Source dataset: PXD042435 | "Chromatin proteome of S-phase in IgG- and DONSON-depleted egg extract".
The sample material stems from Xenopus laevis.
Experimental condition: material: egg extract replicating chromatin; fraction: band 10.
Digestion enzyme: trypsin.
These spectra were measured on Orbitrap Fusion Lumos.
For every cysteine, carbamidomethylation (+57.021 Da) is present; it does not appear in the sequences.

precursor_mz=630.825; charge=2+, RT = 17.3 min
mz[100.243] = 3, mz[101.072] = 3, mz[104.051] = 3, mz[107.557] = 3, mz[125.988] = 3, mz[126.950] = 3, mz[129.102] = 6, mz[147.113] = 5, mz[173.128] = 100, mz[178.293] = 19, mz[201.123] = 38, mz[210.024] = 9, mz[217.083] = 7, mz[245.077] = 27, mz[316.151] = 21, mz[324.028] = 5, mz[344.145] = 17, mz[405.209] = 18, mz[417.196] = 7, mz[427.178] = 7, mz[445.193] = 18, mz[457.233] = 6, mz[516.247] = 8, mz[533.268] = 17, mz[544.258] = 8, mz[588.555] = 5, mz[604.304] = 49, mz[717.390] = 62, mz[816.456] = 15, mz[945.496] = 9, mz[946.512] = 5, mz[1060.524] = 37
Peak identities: [(101.07, "Imm-Q"), (129.10, "y1-H2O"), (147.11, "y1"), (173.13, "a2"), (201.12, "b2"), (217.08, "int. DE-CO"), (245.08, "int. DE"), (316.15, "b3"), (344.15, "int. DEV"), (405.21, "y4"), (417.20, "a4"), (427.18, "b4-H2O"), (445.19, "b4"), (516.25, "y5-NH3"), (533.27, "y5"), (544.26, "b5"), (604.30, "y6"), (717.39, "y7"), (816.46, "y8"), (945.50, "y9"), (1060.52, "y10")]
Best match: SIDEVIAQGNSK (confidence 99%)
Modified residues: none; Intensity explained: 88%; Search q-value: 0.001; Protein's organism: Xenopus laevis; Residues whose order the peaks leave open: S1-I2, G9-S11